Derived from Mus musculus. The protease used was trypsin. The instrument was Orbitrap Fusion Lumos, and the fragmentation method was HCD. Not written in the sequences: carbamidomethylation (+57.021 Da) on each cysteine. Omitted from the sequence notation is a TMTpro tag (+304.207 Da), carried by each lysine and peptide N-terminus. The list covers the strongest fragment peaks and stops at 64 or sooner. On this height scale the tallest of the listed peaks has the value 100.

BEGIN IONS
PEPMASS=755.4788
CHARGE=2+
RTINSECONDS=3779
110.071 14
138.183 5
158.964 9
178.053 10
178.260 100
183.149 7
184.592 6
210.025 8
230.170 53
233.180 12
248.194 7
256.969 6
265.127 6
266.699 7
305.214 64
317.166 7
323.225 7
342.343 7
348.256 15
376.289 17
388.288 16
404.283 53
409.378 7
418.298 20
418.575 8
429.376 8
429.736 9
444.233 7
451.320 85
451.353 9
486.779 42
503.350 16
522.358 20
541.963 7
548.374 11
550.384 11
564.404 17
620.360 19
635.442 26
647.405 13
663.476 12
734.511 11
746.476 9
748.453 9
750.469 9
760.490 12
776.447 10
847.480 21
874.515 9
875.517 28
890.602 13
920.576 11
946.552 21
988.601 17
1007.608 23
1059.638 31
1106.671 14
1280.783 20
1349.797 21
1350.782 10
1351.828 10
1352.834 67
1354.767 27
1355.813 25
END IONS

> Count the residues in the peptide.
Length: 9 residues.

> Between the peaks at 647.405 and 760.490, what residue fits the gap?
Delta = 113.085; match: leucine or isoleucine (L/I) (residue mass 113.084).

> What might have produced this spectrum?
VVSGIDLAK [0.99]

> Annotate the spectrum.
tag ion at 305.214; a1 at 376.289; b1 at 404.283; y1 at 451.320; b2 at 503.350; y2 at 522.358; y3 at 635.442; b4 at 647.405; parent-18^2+ at 746.476; y4 at 750.469; b5 at 760.490; b6 at 875.517; y6 at 920.576; b7 at 988.601; y7 at 1007.608; b8 at 1059.638; y8 at 1106.671
Apparently also in the isolation window: LSDGVAVLK, charge 2, m/z 755.48; its peaks: y2 at 564.404; b3 at 620.360; y3 at 663.476; y4 at 734.511; b5 at 776.447; b6 at 847.480; y6 at 890.602; b7 at 946.552